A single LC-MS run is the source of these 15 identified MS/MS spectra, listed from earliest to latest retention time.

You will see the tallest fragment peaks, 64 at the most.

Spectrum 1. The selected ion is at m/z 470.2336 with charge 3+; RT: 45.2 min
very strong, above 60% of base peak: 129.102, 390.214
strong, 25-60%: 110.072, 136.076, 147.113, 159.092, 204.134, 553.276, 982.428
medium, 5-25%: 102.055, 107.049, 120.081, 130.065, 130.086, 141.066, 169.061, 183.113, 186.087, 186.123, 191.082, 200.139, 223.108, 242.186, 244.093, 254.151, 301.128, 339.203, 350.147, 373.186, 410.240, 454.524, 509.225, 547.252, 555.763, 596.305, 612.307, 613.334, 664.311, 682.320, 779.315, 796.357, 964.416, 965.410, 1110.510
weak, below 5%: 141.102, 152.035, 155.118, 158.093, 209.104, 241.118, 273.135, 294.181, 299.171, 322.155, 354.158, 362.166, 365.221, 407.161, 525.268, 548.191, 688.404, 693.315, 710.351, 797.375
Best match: ANLKGENEYWGK (99%)
Error: +0.5 ppm
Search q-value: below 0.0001
Matched peaks: 147.113 (y1) | 204.134 (y2) | 390.214 (y3) | 553.276 (y4) | 682.320 (y5) | 796.357 (y6) | 982.428 (y8) | 555.763 (y9 2+) | 612.307 (y10 2+) | 186.087 (b2) | 299.171 (b3) | 613.334 (b6) | 129.102 (y1-H2O) | 130.086 (y1-NH3) | 186.123 (y2-H2O) | 373.186 (y3-NH3) | 664.311 (y5-H2O) | 964.416 (y8-H2O) | 547.252 (y9-NH3 2+) | 169.061 (b2-NH3) | 410.240 (b4-NH3) | 596.305 (b6-NH3) | 710.351 (b7-NH3) | 158.093 (a2) | 242.186 (LK internal) | 244.093 (EN internal) | 322.155 (YW-CO internal) | 350.147 (YW internal) | 102.055 (imm(E)) | 136.076 (imm(Y)) | 159.092 (imm(W))

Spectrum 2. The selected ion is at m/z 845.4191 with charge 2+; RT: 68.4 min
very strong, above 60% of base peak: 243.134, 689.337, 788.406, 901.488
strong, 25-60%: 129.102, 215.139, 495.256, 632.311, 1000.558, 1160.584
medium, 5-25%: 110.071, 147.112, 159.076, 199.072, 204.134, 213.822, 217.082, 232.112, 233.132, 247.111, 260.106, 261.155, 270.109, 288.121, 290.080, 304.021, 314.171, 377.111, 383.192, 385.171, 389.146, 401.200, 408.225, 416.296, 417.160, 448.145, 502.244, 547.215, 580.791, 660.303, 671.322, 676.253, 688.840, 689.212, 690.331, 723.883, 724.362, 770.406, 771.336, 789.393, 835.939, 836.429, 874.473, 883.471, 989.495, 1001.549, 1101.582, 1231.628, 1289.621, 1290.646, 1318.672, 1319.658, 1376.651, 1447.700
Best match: IEASEC[Carbamidomethyl]VIVGHSFGGK (99%)
Error: +2.6 ppm
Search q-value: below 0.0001
Matched peaks: 147.112 (y1) | 204.134 (y2) | 261.155 (y3) | 408.225 (y4) | 495.256 (y5) | 632.311 (y6) | 689.337 (y7) | 788.406 (y8) | 901.488 (y9) | 1000.558 (y10) | 1160.584 (y11) | 580.791 (y11 2+) | 1289.621 (y12) | 1376.651 (y13) | 688.840 (y13 2+) | 1447.700 (y14) | 724.362 (y14 2+) | 243.134 (b2) | 314.171 (b3) | 401.200 (b4) | 129.102 (y1-H2O) | 671.322 (y7-H2O) | 883.471 (y9-H2O) | 383.192 (b4-H2O) | 771.336 (b7-H2O) | 215.139 (a2) | 159.076 (AS internal) | 199.072 (SE-H2O internal) | 217.082 (SE internal) | 232.112 (C[Carbamidomethyl]V-CO internal) | 260.106 (C[Carbamidomethyl]V internal) | 270.109 (EAS-H2O internal) | 288.121 (EAS internal) | 290.080 (EC[Carbamidomethyl] internal) | 377.111 (SEC[Carbamidomethyl] internal) | 389.146 (EC[Carbamidomethyl]V internal) | 417.160 (EASE internal) | 110.071 (imm(H))

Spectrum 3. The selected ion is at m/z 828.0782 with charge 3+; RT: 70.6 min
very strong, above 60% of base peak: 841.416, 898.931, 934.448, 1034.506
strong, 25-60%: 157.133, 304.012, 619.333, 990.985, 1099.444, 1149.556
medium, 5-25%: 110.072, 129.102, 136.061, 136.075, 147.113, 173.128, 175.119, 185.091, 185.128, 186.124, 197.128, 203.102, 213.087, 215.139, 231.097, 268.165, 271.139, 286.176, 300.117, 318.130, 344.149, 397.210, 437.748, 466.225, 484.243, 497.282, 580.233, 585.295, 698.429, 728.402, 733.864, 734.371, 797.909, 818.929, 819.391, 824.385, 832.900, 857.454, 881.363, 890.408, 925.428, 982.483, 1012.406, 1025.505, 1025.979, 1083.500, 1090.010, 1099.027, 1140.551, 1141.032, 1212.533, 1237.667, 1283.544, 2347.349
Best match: ALTESLADSQNDTYVSQSQIRR (99%)
Error: +1.3 ppm
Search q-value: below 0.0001
Matched peaks: 175.119 (y1) | 437.748 (y7 2+) | 1237.667 (y10) | 619.333 (y10 2+) | 733.864 (y12 2+) | 797.909 (y13 2+) | 841.416 (y14 2+) | 898.931 (y15 2+) | 934.448 (y16 2+) | 990.985 (y17 2+) | 1034.506 (y18 2+) | 1099.027 (y19 2+) | 1149.556 (y20 2+) | 185.128 (b2) | 286.176 (b3) | 857.454 (y7-NH3) | 832.900 (y14-NH3 2+) | 890.408 (y15-NH3 2+) | 982.483 (y17-NH3 2+) | 1025.505 (y18-H2O 2+) | 1025.979 (y18-NH3 2+) | 1090.010 (y19-H2O 2+) | 1140.551 (y20-H2O 2+) | 1141.032 (y20-NH3 2+) | 268.165 (b3-H2O) | 397.210 (b4-H2O) | 484.243 (b5-H2O) | 157.133 (a2) | 197.128 (LT-H2O internal) | 203.102 (TE-CO internal) | 213.087 (TE-H2O internal) | 215.139 (LT internal) | 231.097 (TE internal) | 300.117 (TES-H2O internal) | 318.130 (TES internal) | 136.075 (imm(Y)) | 734.371 (y12 2+ 13C)

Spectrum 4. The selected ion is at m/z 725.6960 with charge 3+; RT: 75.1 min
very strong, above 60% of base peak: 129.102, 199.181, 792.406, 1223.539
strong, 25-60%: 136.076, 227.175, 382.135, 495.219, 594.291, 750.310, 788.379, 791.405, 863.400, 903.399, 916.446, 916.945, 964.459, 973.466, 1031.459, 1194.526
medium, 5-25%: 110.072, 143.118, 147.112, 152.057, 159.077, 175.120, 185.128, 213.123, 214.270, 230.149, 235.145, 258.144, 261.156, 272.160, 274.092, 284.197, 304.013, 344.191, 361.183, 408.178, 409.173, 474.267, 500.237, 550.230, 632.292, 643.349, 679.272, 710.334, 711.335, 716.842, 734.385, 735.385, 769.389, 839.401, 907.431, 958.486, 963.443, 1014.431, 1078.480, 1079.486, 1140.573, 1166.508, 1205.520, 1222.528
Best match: TKNPTRDGIESLIAEC[Carbamidomethyl]EGGK (90%)
Error: +1.1 ppm
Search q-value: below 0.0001
Matched peaks: 147.112 (y1) | 261.156 (y3) | 550.230 (y5) | 679.272 (y6) | 750.310 (y7) | 863.400 (y8) | 916.446 (y17 2+) | 973.466 (y18 2+) | 230.149 (b2) | 344.191 (b3) | 129.102 (y1-H2O) | 907.431 (y17-H2O 2+) | 964.459 (y18-H2O 2+) | 213.123 (b2-NH3) | 916.945 (y17 2+ 13C)

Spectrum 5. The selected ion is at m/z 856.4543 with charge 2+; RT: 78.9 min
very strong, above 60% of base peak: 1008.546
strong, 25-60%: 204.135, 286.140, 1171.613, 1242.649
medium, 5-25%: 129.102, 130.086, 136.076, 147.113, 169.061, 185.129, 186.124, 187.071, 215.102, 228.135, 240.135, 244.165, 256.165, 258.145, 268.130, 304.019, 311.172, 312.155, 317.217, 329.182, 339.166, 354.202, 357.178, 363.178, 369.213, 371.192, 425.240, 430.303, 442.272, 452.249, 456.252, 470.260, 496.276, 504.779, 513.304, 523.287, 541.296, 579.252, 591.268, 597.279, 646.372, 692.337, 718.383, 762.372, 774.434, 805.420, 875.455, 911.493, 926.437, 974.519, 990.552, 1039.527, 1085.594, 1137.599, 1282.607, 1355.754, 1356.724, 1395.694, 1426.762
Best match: EGVALAYPHQTDIIGK (99%)
Error: -0.0 ppm
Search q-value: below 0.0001
Matched peaks: 147.113 (y1) | 204.135 (y2) | 317.217 (y3) | 430.303 (y4) | 646.372 (y6) | 774.434 (y7) | 911.493 (y8) | 456.252 (y8 2+) | 1008.546 (y9) | 504.779 (y9 2+) | 1171.613 (y10) | 1242.649 (y11) | 1426.762 (y13) | 187.071 (b2) | 286.140 (b3) | 357.178 (b4) | 470.260 (b5) | 541.296 (b6) | 1282.607 (b12) | 1395.694 (b13) | 129.102 (y1-H2O) | 130.086 (y1-NH3) | 186.124 (y2-H2O) | 169.061 (b2-H2O) | 268.130 (b3-H2O) | 339.166 (b4-H2O) | 452.249 (b5-H2O) | 523.287 (b6-H2O) | 258.145 (a3) | 329.182 (a4) | 513.304 (a6) | 185.129 (AL internal) | 228.135 (GVA internal) | 256.165 (ALA internal) | 363.178 (PHQ internal) | 579.252 (PHQTD internal) | 692.337 (PHQTDI internal) | 136.076 (imm(Y))

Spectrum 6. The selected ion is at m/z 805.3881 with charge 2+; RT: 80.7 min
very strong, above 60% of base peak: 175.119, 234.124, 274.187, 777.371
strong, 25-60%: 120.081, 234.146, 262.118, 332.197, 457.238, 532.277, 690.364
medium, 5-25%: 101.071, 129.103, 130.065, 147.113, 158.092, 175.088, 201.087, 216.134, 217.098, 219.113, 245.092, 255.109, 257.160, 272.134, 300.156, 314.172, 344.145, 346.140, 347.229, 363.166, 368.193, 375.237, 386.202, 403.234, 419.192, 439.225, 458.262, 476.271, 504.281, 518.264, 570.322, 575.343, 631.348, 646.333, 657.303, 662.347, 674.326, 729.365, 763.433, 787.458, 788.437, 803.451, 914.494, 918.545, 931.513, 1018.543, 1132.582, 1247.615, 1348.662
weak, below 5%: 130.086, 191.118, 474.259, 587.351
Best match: NFTDNSQLDVEISK (99%)
Error: -0.9 ppm
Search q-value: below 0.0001
Matched peaks: 147.113 (y1) | 234.146 (y2) | 347.229 (y3) | 476.271 (y4) | 575.343 (y5) | 690.364 (y6) | 803.451 (y7) | 931.513 (y8) | 1018.543 (y9) | 1132.582 (y10) | 1247.615 (y11) | 1348.662 (y12) | 262.118 (b2) | 363.166 (b3) | 129.103 (y1-H2O) | 130.086 (y1-NH3) | 216.134 (y2-H2O) | 458.262 (y4-H2O) | 914.494 (y8-NH3) | 245.092 (b2-NH3) | 346.140 (b3-NH3) | 234.124 (a2) | 344.145 (DVE internal) | 101.071 (imm(Q)) | 120.081 (imm(F))

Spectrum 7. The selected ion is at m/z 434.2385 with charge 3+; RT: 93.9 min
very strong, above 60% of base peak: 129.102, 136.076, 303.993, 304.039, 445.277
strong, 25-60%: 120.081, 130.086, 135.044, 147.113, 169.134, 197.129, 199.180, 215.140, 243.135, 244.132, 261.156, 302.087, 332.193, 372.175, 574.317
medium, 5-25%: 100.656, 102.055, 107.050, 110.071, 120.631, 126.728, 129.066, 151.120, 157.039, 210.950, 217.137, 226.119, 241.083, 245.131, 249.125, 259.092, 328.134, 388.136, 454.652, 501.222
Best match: LEEELLEIANK (99%)
Error: +1.1 ppm
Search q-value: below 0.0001
Matched peaks: 147.113 (y1) | 261.156 (y2) | 332.193 (y3) | 445.277 (y4) | 574.317 (y5) | 243.135 (b2) | 372.175 (b3) | 501.222 (b4) | 129.102 (y1-H2O) | 130.086 (y1-NH3) | 244.132 (y2-NH3) | 215.140 (a2) | 388.136 (EEE internal) | 102.055 (imm(E))

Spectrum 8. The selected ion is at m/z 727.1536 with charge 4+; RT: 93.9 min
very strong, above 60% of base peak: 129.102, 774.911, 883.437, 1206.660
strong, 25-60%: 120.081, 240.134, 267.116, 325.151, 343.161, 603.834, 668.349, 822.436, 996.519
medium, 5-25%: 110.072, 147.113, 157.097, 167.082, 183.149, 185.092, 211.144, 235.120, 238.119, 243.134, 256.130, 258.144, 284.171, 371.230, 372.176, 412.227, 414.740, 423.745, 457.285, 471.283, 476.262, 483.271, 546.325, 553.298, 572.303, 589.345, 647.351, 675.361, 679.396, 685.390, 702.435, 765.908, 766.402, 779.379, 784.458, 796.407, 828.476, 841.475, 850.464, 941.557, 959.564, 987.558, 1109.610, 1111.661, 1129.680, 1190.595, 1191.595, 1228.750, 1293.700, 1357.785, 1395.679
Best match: EKIPHIQIIGVEPSASPLLSQGQAGAHK (99%)
Error: +1.1 ppm
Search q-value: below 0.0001
Matched peaks: 147.113 (y1) | 284.171 (y2) | 412.227 (y4) | 483.271 (y5) | 668.349 (y7) | 796.407 (y8) | 883.437 (y9) | 996.519 (y10) | 1109.610 (y11) | 1206.660 (y12) | 603.834 (y12 2+) | 1293.700 (y13) | 647.351 (y13 2+) | 774.911 (y16 2+) | 258.144 (b2) | 371.230 (b3) | 423.745 (b7 2+) | 959.564 (b8) | 1129.680 (b10) | 1228.750 (b11) | 1357.785 (b12) | 679.396 (b12 2+) | 850.464 (b16 2+) | 129.102 (y1-H2O) | 779.379 (y8-NH3) | 765.908 (y16-H2O 2+) | 766.402 (y16-NH3 2+) | 240.134 (b2-H2O) | 828.476 (b7-H2O) | 414.740 (b7-H2O 2+) | 941.557 (b8-H2O) | 471.283 (b8-H2O 2+) | 1111.661 (b10-H2O) | 841.475 (b16-H2O 2+) | 157.097 (GV internal) | 167.082 (PS-H2O internal) | 183.149 (IP-CO internal) | 185.092 (PS internal) | 211.144 (IP internal) | 235.120 (PH internal) | 238.119 (PSA-H2O internal) | 256.130 (PSA internal) | 343.161 (PSAS internal) | 476.262 (PHIQ internal) | 553.298 (PSASPL internal) | 589.345 (PHIQI internal) | 702.435 (PHIQII internal) | 110.072 (imm(H))

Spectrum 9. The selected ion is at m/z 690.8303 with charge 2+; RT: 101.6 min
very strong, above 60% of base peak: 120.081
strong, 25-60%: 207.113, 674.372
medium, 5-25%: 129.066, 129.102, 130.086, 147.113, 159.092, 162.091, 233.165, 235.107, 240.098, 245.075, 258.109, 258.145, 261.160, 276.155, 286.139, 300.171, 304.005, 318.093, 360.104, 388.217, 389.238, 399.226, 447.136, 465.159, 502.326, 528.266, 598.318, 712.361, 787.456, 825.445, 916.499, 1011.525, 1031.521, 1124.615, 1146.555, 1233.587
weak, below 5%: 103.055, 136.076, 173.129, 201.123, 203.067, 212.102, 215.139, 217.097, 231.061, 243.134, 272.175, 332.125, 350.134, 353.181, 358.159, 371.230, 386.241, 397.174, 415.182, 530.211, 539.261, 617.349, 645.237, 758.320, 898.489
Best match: FSDDELGDLIEK (99%)
Error: +0.3 ppm
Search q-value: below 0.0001
Matched peaks: 147.113 (y1) | 276.155 (y2) | 389.238 (y3) | 502.326 (y4) | 617.349 (y5) | 674.372 (y6) | 787.456 (y7) | 916.499 (y8) | 1031.521 (y9) | 1146.555 (y10) | 1233.587 (y11) | 235.107 (b2) | 350.134 (b3) | 465.159 (b4) | 129.102 (y1-H2O) | 130.086 (y1-NH3) | 258.145 (y2-H2O) | 371.230 (y3-H2O) | 898.489 (y8-H2O) | 217.097 (b2-H2O) | 332.125 (b3-H2O) | 207.113 (a2) | 203.067 (SD internal) | 215.139 (EL-CO internal) | 231.061 (DD internal) | 243.134 (EL internal) | 245.075 (DE internal) | 286.139 (LGD internal) | 318.093 (SDD internal) | 358.159 (DEL internal) | 360.104 (DDE internal) | 399.226 (LGDL internal) | 415.182 (DELG internal) | 447.136 (SDDE internal) | 120.081 (imm(F))

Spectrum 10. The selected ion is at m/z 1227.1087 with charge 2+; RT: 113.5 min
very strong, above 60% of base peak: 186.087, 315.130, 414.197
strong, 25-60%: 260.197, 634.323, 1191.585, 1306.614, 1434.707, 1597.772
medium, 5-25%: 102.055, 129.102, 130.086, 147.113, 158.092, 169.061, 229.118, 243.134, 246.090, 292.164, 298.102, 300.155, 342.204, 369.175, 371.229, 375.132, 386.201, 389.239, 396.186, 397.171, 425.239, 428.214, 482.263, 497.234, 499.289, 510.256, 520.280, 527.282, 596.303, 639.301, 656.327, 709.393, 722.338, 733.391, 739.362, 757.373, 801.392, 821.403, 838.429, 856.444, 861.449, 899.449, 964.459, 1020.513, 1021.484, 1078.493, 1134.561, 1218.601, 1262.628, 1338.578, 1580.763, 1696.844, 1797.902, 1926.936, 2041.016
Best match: NAEVLETVYKDGLC[Carbamidomethyl]QVNMELK (99%)
Error: +2.1 ppm
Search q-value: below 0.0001
Matched peaks: 147.113 (y1) | 260.197 (y2) | 389.239 (y3) | 520.280 (y4) | 634.323 (y5) | 733.391 (y6) | 861.449 (y7) | 1021.484 (y8) | 1134.561 (y9) | 1191.585 (y10) | 1306.614 (y11) | 1434.707 (y12) | 1597.772 (y13) | 1696.844 (y14) | 1797.902 (y15) | 899.449 (y15 2+) | 1926.936 (y16) | 1020.513 (y17 2+) | 186.087 (b2) | 315.130 (b3) | 414.197 (b4) | 527.282 (b5) | 656.327 (b6) | 757.373 (b7) | 856.444 (b8) | 1262.628 (b11) | 129.102 (y1-H2O) | 130.086 (y1-NH3) | 371.229 (y3-H2O) | 169.061 (b2-NH3) | 298.102 (b3-NH3) | 396.186 (b4-H2O) | 397.171 (b4-NH3) | 510.256 (b5-NH3) | 639.301 (b6-NH3) | 739.362 (b7-H2O) | 838.429 (b8-H2O) | 158.092 (a2) | 386.201 (a4) | 499.289 (a5) | 1218.601 (precursor-NH3 2+) | 229.118 (EV internal) | 243.134 (LE internal) | 246.090 (NM internal) | 292.164 (YK internal) | 300.155 (AEV internal) | 342.204 (EVL internal) | 375.132 (NME internal) | 102.055 (imm(E))

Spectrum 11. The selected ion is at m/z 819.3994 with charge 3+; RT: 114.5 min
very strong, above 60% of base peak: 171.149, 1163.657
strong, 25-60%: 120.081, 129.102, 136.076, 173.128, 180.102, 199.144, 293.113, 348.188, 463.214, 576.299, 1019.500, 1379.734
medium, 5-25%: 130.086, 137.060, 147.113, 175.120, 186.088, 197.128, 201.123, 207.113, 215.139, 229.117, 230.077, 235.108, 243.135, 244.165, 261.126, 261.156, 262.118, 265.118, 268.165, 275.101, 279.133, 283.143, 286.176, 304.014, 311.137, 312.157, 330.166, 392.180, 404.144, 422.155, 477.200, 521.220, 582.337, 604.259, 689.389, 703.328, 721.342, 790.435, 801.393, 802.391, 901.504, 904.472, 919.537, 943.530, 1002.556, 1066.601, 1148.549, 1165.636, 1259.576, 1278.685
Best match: VVSIEYEVFNQEDNTLLDSNK (99%)
Error: +0.4 ppm
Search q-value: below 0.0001
Matched peaks: 147.113 (y1) | 261.156 (y2) | 348.188 (y3) | 463.214 (y4) | 576.299 (y5) | 689.389 (y6) | 790.435 (y7) | 904.472 (y8) | 1019.500 (y9) | 1148.549 (y10) | 199.144 (b2) | 286.176 (b3) | 129.102 (y1-H2O) | 130.086 (y1-NH3) | 1259.576 (y11-NH3) | 268.165 (b3-H2O) | 802.391 (b7-H2O) | 171.149 (a2) | 173.128 (SI-CO internal) | 197.128 (TL-H2O internal) | 201.123 (SI internal) | 215.139 (TL internal) | 229.117 (EV internal) | 230.077 (DN internal) | 243.135 (IE internal) | 262.118 (FN internal) | 265.118 (EY-CO internal) | 275.101 (EY-H2O internal) | 293.113 (EY internal) | 312.157 (SIE-H2O internal) | 330.166 (SIE internal) | 392.180 (YEV internal) | 404.144 (EYE-H2O internal) | 422.155 (EYE internal) | 521.220 (EYEV internal) | 120.081 (imm(F)) | 136.076 (imm(Y))

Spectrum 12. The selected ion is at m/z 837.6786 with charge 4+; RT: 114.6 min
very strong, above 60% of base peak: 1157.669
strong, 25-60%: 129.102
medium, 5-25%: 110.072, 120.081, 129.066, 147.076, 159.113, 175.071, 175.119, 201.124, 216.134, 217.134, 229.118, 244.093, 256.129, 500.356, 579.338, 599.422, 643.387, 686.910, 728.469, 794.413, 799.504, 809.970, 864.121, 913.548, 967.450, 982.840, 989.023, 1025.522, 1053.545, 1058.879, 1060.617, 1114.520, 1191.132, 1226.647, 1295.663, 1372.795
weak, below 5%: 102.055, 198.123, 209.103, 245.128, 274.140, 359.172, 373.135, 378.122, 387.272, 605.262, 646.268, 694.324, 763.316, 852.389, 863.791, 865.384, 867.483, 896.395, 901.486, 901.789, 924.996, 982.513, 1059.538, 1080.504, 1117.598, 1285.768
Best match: SSVENELHAFKEGADDFVSKPFNAEVLLVR (99%)
Error: +0.6 ppm
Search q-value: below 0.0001
Matched peaks: 175.119 (y1) | 387.272 (y3) | 500.356 (y4) | 599.422 (y5) | 728.469 (y6) | 799.504 (y7) | 913.548 (y8) | 1060.617 (y9) | 1157.669 (y10) | 579.338 (y10 2+) | 1285.768 (y11) | 643.387 (y11 2+) | 1372.795 (y12) | 686.910 (y12 2+) | 809.970 (y14 2+) | 867.483 (y15 2+) | 924.996 (y16 2+) | 989.023 (y18 2+) | 1053.545 (y19 2+) | 1117.598 (y20 2+) | 1191.132 (y21 2+) | 1226.647 (y22 2+) | 863.791 (y23 3+) | 901.486 (y24 3+) | 982.513 (y26 3+) | 175.071 (b2) | 274.140 (b3) | 646.268 (b6) | 967.450 (b9) | 1114.520 (b10) | 865.384 (b16 2+) | 256.129 (b3-H2O) | 147.076 (a2) | 129.066 (GA internal) | 198.123 (SK-H2O internal) | 201.124 (VE-CO internal) | 209.103 (HA internal) | 216.134 (SK internal) | 217.134 (PF-CO internal) | 229.118 (VE internal) | 244.093 (EN internal) | 245.128 (PF internal) | 359.172 (PFN internal) | 373.135 (ENE internal) | 102.055 (imm(E)) | 110.072 (imm(H)) | 120.081 (imm(F)) | 864.121 (y23 3+ 13C) | 982.840 (y26 3+ 13C)

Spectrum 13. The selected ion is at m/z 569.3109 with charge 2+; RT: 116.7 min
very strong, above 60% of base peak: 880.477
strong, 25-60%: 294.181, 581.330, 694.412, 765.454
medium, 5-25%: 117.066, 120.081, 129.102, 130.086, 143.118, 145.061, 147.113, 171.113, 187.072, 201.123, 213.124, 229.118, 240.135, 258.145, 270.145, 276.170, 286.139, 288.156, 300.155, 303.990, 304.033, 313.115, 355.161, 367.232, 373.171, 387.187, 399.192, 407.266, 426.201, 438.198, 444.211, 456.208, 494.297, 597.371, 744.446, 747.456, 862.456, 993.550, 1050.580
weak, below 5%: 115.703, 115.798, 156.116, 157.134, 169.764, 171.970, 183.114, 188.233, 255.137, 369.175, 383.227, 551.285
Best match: SGLDALSSLFK (99%)
Error: -0.4 ppm
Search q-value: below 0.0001
Matched peaks: 147.113 (y1) | 294.181 (y2) | 407.266 (y3) | 494.297 (y4) | 581.330 (y5) | 694.412 (y6) | 765.454 (y7) | 383.227 (y7 2+) | 880.477 (y8) | 1050.580 (y10) | 145.061 (b2) | 258.145 (b3) | 373.171 (b4) | 444.211 (b5) | 129.102 (y1-H2O) | 130.086 (y1-NH3) | 276.170 (y2-H2O) | 240.135 (b3-H2O) | 355.161 (b4-H2O) | 426.201 (b5-H2O) | 117.066 (a2) | 143.118 (GL-CO internal) | 171.113 (GL internal) | 183.114 (LS-H2O internal) | 187.072 (DA internal) | 201.123 (LS internal) | 229.118 (LD internal) | 270.145 (LSS-H2O internal) | 286.139 (GLD internal) | 288.156 (LSS internal) | 300.155 (LDA internal) | 387.187 (DALS internal) | 120.081 (imm(F))

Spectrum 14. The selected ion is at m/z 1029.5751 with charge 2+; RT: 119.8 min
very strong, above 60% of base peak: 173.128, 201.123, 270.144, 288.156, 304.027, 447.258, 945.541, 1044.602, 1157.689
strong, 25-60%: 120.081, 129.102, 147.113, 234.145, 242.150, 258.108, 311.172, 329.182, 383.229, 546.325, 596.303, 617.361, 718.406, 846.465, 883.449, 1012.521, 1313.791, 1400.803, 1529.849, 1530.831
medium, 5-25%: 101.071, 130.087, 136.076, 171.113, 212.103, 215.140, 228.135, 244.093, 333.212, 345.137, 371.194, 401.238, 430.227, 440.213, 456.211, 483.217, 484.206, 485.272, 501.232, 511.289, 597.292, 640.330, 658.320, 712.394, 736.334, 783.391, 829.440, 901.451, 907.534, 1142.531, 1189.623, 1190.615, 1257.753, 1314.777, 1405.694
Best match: SLSLQESGVLVVQTAVNVSK (99%)
Error: -0.6 ppm
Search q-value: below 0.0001
Matched peaks: 147.113 (y1) | 234.145 (y2) | 333.212 (y3) | 447.258 (y4) | 546.325 (y5) | 617.361 (y6) | 718.406 (y7) | 846.465 (y8) | 945.541 (y9) | 1044.602 (y10) | 1157.689 (y11) | 1313.791 (y13) | 1400.803 (y14) | 1529.849 (y15) | 201.123 (b2) | 288.156 (b3) | 401.238 (b4) | 901.451 (b9) | 129.102 (y1-H2O) | 130.087 (y1-NH3) | 430.227 (y4-NH3) | 829.440 (y8-NH3) | 270.144 (b3-H2O) | 383.229 (b4-H2O) | 511.289 (b5-H2O) | 640.330 (b6-H2O) | 883.449 (b9-H2O) | 173.128 (a2) | 171.113 (AV internal) | 228.135 (VQ internal) | 242.150 (LQ internal) | 258.108 (QE internal) | 311.172 (SLQ-H2O internal) | 329.182 (SLQ internal) | 345.137 (QES internal) | 371.194 (LQE internal) | 101.071 (imm(Q))

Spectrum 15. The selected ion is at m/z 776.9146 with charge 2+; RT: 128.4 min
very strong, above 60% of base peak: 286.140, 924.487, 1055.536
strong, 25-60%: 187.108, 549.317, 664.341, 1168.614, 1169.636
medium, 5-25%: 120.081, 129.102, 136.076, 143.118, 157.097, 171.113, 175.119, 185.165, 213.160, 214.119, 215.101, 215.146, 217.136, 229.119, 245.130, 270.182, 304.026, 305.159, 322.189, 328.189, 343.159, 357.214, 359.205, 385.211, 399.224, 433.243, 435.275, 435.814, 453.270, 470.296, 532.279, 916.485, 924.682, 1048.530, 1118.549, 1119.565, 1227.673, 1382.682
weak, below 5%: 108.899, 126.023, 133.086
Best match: GLDVLMFIDNIFR (99%)
Error: +1.7 ppm
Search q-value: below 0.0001
Matched peaks: 175.119 (y1) | 322.189 (y2) | 435.275 (y3) | 549.317 (y4) | 664.341 (y5) | 924.487 (y7) | 1055.536 (y8) | 1168.614 (y9) | 171.113 (b2) | 286.140 (b3) | 385.211 (b4) | 1118.549 (b10) | 305.159 (y2-NH3) | 532.279 (y4-NH3) | 143.118 (a2) | 357.214 (a4) | 185.165 (VL-CO internal) | 187.108 (DV-CO internal) | 213.160 (VL internal) | 215.101 (DV internal) | 217.136 (LM-CO internal) | 229.119 (LD internal) | 245.130 (LM internal) | 328.189 (LDV internal) | 343.159 (IDN internal) | 120.081 (imm(F))

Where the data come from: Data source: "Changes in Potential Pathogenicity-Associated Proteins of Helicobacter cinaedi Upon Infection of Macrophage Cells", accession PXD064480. Sample: Helicobacter cinaedi CCUG 18818 = ATCC BAA-847. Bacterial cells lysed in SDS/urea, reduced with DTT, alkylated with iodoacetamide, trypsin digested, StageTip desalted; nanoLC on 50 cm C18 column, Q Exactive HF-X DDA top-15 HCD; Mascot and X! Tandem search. Sample details: strain: ATCC BAA-847. The enzyme used for digestion was trypsin.